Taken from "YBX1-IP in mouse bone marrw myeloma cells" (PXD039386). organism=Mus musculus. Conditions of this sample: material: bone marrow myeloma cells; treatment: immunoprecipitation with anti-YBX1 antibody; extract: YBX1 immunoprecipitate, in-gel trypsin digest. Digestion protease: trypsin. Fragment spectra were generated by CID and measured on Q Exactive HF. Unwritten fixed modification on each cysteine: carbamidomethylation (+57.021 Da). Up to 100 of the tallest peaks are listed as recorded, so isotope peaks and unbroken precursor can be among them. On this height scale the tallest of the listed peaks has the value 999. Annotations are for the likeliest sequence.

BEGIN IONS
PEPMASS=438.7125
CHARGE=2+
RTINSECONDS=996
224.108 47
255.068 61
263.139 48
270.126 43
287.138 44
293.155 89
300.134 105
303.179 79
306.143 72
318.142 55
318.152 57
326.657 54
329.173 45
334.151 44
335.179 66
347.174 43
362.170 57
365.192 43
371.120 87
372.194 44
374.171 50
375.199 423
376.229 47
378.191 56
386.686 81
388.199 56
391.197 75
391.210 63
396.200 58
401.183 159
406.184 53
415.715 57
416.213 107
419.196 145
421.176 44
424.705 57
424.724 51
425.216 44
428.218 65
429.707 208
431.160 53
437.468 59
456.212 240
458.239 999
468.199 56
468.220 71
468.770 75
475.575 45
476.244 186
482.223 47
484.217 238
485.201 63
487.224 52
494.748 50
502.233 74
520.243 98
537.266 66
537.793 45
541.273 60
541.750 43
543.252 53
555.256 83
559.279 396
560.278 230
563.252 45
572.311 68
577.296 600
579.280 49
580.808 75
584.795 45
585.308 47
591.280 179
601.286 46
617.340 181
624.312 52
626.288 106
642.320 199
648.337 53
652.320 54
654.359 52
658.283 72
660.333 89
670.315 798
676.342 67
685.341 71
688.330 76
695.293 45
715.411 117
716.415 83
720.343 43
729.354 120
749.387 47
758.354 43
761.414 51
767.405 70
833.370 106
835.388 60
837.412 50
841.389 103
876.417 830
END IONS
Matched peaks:
b5++ 287.138
y6-H2O++ 365.192
y3+ 375.199
b3+ 401.183
p-H2O++ 429.707
y4-H2O+ 458.239
y4+ 476.244
b4-H2O+ 484.217
b4-NH3+ 485.201
b4+ 502.233
b5-H2O+ 555.256
y5+ 591.280
Interpretation: ERDTAER [favoured]